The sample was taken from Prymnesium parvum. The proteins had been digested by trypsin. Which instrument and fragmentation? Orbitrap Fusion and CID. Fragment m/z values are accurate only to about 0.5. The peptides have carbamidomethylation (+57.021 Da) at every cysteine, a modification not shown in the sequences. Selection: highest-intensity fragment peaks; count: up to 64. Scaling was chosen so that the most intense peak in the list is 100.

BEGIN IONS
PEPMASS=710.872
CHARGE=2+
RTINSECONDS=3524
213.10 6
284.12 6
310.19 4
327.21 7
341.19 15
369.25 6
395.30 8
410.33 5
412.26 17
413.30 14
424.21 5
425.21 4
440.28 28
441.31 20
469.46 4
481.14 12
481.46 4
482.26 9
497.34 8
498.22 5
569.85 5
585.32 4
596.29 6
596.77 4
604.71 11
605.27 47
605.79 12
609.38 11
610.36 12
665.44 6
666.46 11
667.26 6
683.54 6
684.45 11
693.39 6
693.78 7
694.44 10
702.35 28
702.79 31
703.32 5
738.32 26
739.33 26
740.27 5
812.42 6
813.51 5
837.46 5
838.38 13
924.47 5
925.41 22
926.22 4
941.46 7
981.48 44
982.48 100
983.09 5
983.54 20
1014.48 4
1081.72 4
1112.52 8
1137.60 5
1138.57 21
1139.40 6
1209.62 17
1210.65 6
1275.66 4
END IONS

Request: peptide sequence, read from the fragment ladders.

A neutral mass of 1419.729 Da follows from the precursor at m/z 710.872 with charge 2+.

y series from the C-terminal end, starting value H2O + H+ (19.018):
y2 310.19: +291.17 = a mass that would fit C(+57.02) + M, or K/Q + Y
y3 424.21: +114.02 = N
y4 481.14: +56.93 = G
y5 609.38: +128.24 = K/Q
y6 738.32: +128.94 = E
y7 837.46: +99.14 = V
y8 924.47: +87.01 = S
y9 981.48: +57.01 = G
y? 1137.60: +156.12 = a mass that would fit R, or G + V
Gap between the last y ion and the whole peptide (MH+): 283.14 = a mass that would fit P + W

b series read N-terminus first; origin at a proton (1.007):
b2 213.10: +212.09 = a mass that would fit D + P, or L/I + V
b3 284.12: +71.02 = A
b4 341.19: +57.07 = G
b5 440.28: +99.09 = V
b6 497.34: +57.06 = G
b? 683.54: +186.20 = a mass that would fit W, or A + D, or E + G, or S + V
b? 812.42: +128.88 = E

Result: [gap 212.09]AGVGSVE(K/Q)GN[gap 291.17], incomplete where a mass is shown.

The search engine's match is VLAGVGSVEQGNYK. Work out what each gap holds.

212.09 Da is VL, whose residues add up to 212.152.
291.17 Da is YK, whose residues add up to 291.158.
The whole peptide comes to 1419.736 Da, against 1419.729 measured.

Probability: 99%
Marked peaks:
| m/z | ion |
|---|---|
| 213.10 | b2 |
| 284.12 | b3 |
| 310.19 | y2 |
| 341.19 | b4 |
| 412.26 | a5 |
| 424.21 | y3 |
| 440.28 | b5 |
| 481.14 | y4 |
| 497.34 | b6 |
| 605.27 | y12^2+ |
| 609.38 | y5 |
| 665.44 | b8-H2O |
| 683.54 | b8 |
| 702.79 | precursor-NH3^2+ |
| 738.32 | y6 |
| 812.42 | b9 |
| 837.46 | y7 |
| 924.47 | y8 |
| 981.48 | y9 |
| 1137.60 | y11 |